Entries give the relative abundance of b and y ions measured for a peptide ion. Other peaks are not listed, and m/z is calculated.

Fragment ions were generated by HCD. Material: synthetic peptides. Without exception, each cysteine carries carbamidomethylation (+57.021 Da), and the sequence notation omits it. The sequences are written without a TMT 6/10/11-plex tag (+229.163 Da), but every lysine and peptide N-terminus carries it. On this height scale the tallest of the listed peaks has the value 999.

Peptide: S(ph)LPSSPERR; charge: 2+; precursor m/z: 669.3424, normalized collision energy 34
-----
175.119 = 999 = y1
331.220 = 240 = y2
397.169 = 120 = b1
414.720 = 40 = y7++
471.262 = 50 = y8++
557.315 = 60 = y4
582.287 = 40 = b8++
644.347 = 30 = y5
828.432 = 200 = y7
941.516 = 60 = y8
-----

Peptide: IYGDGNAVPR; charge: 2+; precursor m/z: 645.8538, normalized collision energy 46
-----
175.119 = 999 = y1
272.172 = 905 = y2
343.254 = 670 = b1
371.240 = 118 = y3
442.277 = 118 = y4
506.318 = 329 = b2
563.339 = 188 = b3
613.342 = 976 = y6
678.366 = 635 = b4
728.369 = 35 = y7
735.387 = 564 = b5
785.390 = 118 = y8
849.430 = 987 = b6
920.468 = 188 = b7
948.453 = 129 = y9
-----

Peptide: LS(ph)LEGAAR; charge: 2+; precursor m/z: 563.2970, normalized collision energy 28
-----
175.119 = 999 = y1
246.156 = 80 = y2
317.193 = 120 = y3
343.254 = 410 = b1
374.215 = 949 = y4
503.257 = 230 = y5
510.253 = 190 = b2
616.341 = 729 = y6
752.379 = 240 = b4
783.340 = 80 = y7
809.401 = 90 = b5
880.438 = 150 = b6
951.475 = 140 = b7
-----

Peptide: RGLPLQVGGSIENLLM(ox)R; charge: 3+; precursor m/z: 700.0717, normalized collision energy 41
-----
175.119 = 220 = y1
193.639 = 30 = b1++
222.150 = 80 = b2++
278.692 = 130 = b3++
322.154 = 20 = y2
327.218 = 390 = b4++
383.760 = 280 = b5++
386.271 = 60 = b1
435.238 = 20 = y3
443.293 = 40 = b2
447.790 = 999 = b6++
497.324 = 100 = b7++
525.835 = 120 = b8++
548.323 = 20 = y4
554.345 = 90 = b9++
556.377 = 110 = b3
597.861 = 110 = b10++
653.430 = 30 = b4
662.365 = 30 = y5
718.925 = 80 = b12++
766.514 = 190 = b5
775.946 = 120 = b13++
791.408 = 30 = y6
832.488 = 20 = b14++
894.572 = 140 = b6
1105.567 = 20 = y10
1194.716 = 10 = b10
-----

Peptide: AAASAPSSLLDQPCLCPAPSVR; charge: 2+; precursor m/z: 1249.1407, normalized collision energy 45
-----
175.119 = 340 = y1
274.187 = 60 = y2
301.207 = 879 = b1
372.244 = 999 = b2
443.282 = 889 = b3
458.272 = 210 = y4
529.309 = 100 = y5
530.314 = 969 = b4
601.351 = 400 = b5
626.362 = 260 = y6
785.435 = 60 = b7
786.393 = 100 = y7
872.468 = 110 = b8
899.477 = 70 = y8
985.552 = 50 = b9
1059.507 = 40 = y9
1156.560 = 180 = y10
1213.663 = 50 = b11
1284.619 = 420 = y11
1399.646 = 40 = y12
-----

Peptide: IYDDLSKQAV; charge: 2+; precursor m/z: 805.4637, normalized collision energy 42
-----
343.254 = 959 = b1
506.318 = 240 = b2
621.345 = 509 = b3
647.376 = 150 = b7++
674.440 = 230 = y4
711.406 = 100 = b8++
736.371 = 999 = b4
761.472 = 220 = y5
849.456 = 210 = b5
874.556 = 230 = y6
936.488 = 170 = b6
989.583 = 100 = y7
1104.610 = 70 = y8
1267.673 = 110 = y9
-----

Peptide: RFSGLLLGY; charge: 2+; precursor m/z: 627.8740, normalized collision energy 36
-----
182.081 = 320 = y1
239.103 = 330 = y2
339.200 = 100 = b4++
352.187 = 50 = y3
386.271 = 50 = b1
395.742 = 460 = b5++
452.284 = 999 = b6++
508.826 = 420 = b7++
537.337 = 290 = b8++
620.372 = 20 = b3
677.393 = 100 = b4
790.477 = 500 = b5
903.561 = 579 = b6
1016.645 = 90 = b7
1073.667 = 70 = b8
-----

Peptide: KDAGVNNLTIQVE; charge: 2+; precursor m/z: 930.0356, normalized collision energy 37
-----
148.060 = 90 = y1
247.129 = 30 = y2
375.187 = 20 = y3
522.316 = 290 = b6++
579.338 = 999 = b7++
587.428 = 60 = b1
635.880 = 430 = b8++
686.403 = 310 = b9++
702.455 = 130 = b2
742.945 = 50 = b10++
773.492 = 30 = b3
806.975 = 40 = b11++
830.514 = 50 = b4
929.582 = 50 = b5
1043.625 = 50 = b6
1157.668 = 80 = b7
1270.752 = 30 = b8
1371.800 = 20 = b9
-----

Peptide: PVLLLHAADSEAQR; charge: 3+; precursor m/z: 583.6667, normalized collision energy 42
-----
175.119 = 280 = y1
303.178 = 30 = y2
327.223 = 10 = b1
374.215 = 200 = y3
426.291 = 500 = b2
451.805 = 100 = b6++
487.323 = 40 = b7++
492.728 = 70 = y9++
503.257 = 30 = y4
522.842 = 10 = b8++
539.375 = 999 = b3
580.355 = 30 = b9++
590.289 = 440 = y5
652.460 = 879 = b4
705.316 = 110 = y6
765.544 = 390 = b5
776.353 = 270 = y7
847.390 = 370 = y8
984.449 = 90 = y9
1097.533 = 20 = y10
-----

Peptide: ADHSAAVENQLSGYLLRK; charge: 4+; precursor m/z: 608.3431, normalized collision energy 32
-----
277.150 = 190 = b3++
320.666 = 350 = b4++
356.185 = 549 = b5++
376.276 = 40 = y1
379.776 = 10 = y4++
391.703 = 999 = b6++
416.234 = 80 = b2
441.238 = 150 = b7++
461.308 = 10 = y5++
489.819 = 60 = y6++
505.759 = 130 = b8++
533.335 = 270 = y7++
553.293 = 70 = b3
562.780 = 50 = b9++
589.877 = 270 = y8++
626.810 = 60 = b10++
640.325 = 20 = b4
653.906 = 130 = y9++
710.927 = 300 = y10++
775.449 = 360 = y11++
782.399 = 50 = b6
824.983 = 130 = y12++
860.501 = 110 = y13++
881.468 = 20 = b7
896.020 = 40 = y14++
939.536 = 20 = y15++
1010.510 = 10 = b8
-----

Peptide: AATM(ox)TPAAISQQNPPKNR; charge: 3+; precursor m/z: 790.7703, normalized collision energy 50
-----
145.085 = 20 = y2++
175.119 = 440 = y1
289.162 = 90 = y2
301.207 = 979 = b1
372.244 = 849 = b2
420.766 = 180 = y5++
473.292 = 999 = b3
620.328 = 310 = b4
646.420 = 40 = y3
649.362 = 110 = y9++
721.375 = 340 = b5
743.473 = 230 = y4
825.468 = 390 = y13++
840.525 = 649 = y5
889.465 = 60 = b7
954.568 = 120 = y6
960.502 = 60 = b8
1082.627 = 70 = y7
1210.685 = 30 = y8
1297.717 = 140 = y9
1410.802 = 30 = y10
1649.928 = 20 = y13
-----

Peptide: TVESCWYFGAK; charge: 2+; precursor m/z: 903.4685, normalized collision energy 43
-----
331.218 = 999 = b1
376.276 = 579 = y1
430.286 = 430 = b2
447.313 = 230 = y2
504.334 = 539 = y3
559.329 = 669 = b3
646.361 = 330 = b4
651.403 = 470 = y4
806.392 = 509 = b5
814.466 = 200 = y5
992.471 = 190 = b6
1000.545 = 50 = y6
1155.534 = 110 = b7
1359.624 = 40 = b9
-----

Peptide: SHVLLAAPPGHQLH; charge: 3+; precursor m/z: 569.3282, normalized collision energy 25
-----
156.077 = 160 = y1
269.161 = 20 = y2
277.168 = 170 = b3++
333.710 = 460 = b4++
344.680 = 40 = y6++
390.252 = 709 = b5++
393.206 = 689 = y7++
425.771 = 999 = b6++
428.725 = 80 = y8++
454.261 = 90 = b2
461.290 = 350 = b7++
464.243 = 20 = y9++
509.816 = 20 = b8++
520.785 = 30 = y10++
534.278 = 10 = y4
553.330 = 170 = b3
591.300 = 30 = y5
666.414 = 140 = b4
688.353 = 190 = y6
719.412 = 30 = b12++
775.954 = 50 = b13++
779.498 = 40 = b5
785.405 = 799 = y7
850.535 = 100 = b6
856.442 = 110 = y8
921.572 = 210 = b7
927.480 = 100 = y9
1040.564 = 40 = y10
-----